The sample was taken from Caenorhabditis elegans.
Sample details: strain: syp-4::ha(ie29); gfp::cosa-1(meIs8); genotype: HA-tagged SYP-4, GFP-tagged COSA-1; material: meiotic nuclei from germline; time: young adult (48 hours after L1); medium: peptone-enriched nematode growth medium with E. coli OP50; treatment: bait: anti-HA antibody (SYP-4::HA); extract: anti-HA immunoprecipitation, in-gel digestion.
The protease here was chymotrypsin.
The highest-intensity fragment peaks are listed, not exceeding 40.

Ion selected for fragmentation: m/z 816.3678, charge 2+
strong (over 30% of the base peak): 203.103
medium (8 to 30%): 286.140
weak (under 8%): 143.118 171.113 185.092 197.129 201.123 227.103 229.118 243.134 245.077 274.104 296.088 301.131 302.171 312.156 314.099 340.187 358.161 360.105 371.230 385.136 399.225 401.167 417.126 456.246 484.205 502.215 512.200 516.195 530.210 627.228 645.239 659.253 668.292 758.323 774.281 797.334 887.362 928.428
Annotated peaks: 203.103 -> y2, 302.171 -> y3, 171.113 -> b2, 286.140 -> b3, 399.225 -> b4, 456.246 -> b5, 928.428 -> b9, 185.092 -> y2-H2O, 668.292 -> b7-H2O, 797.334 -> b8-H2O, 143.118 -> a2, 371.230 -> a4, 197.129 -> int. VP, 201.123 -> int. LD-CO, 229.118 -> int. LD, 243.134 -> int. EI, 245.077 -> int. DE, 274.104 -> int. DSA, 358.161 -> int. DEI, 360.105 -> int. DDE, 401.167 -> int. DIGD, 417.126 -> int. GDDE
ID: GLDIGDDEIEDSAVPS
Match confidence: 0.90
Mods: none
Elemental formula: C67H106N16O31
Precursor mass error: +0.0 ppm
Matched intensity: 80%
Bonds covered: 7 of 15
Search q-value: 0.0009
From protein: Heat shock protein 90 (hsp-90, Q18688)
Location: 665-680
Neutral mass: 1630.721 Da
Peptide ends: one end was not made by the enzyme
Residues whose order the peaks leave open: G1-L2, D6-I9, E10-A13, P15-S16